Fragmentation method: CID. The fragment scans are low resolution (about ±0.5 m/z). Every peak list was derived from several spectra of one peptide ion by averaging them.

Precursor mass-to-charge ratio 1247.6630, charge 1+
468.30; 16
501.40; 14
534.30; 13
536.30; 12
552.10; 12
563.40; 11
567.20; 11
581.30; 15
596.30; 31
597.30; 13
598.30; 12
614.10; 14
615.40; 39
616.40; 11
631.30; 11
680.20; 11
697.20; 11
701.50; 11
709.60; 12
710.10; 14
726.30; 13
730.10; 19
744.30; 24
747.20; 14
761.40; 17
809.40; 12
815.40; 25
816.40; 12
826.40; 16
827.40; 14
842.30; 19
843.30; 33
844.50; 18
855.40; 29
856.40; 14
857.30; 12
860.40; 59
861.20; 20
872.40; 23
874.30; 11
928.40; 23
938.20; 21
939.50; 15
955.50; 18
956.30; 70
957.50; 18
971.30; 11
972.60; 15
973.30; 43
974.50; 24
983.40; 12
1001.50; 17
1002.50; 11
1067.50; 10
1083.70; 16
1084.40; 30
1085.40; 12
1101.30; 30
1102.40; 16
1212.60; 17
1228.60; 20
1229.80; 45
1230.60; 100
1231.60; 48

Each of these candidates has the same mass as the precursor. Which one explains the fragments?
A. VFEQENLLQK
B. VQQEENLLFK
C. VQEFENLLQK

It is A, VFEQENLLQK. Matched b and y ions per candidate: 9 for A, 2 for B and 7 for C.

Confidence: 99%
Identified fragments: p-NH3+ (1230.60), b7+ (860.40), b8+ (973.30), y5+ (615.40), b7-NH3+ (843.30), b9+ (1101.30), b9-NH3+ (1084.40), y6+ (744.30), y7+ (872.40), b7-H2O+ (842.30), b8-H2O+ (955.50), y8+ (1001.50), b9+ iso1 (1102.40), b6+ (747.20), y4+ (501.40), y6-H2O+ (726.30), b9-NH3+ iso1 (1085.40), y8-H2O+ (983.40), y8+ iso1 (1002.50), y5+ iso1 (616.40)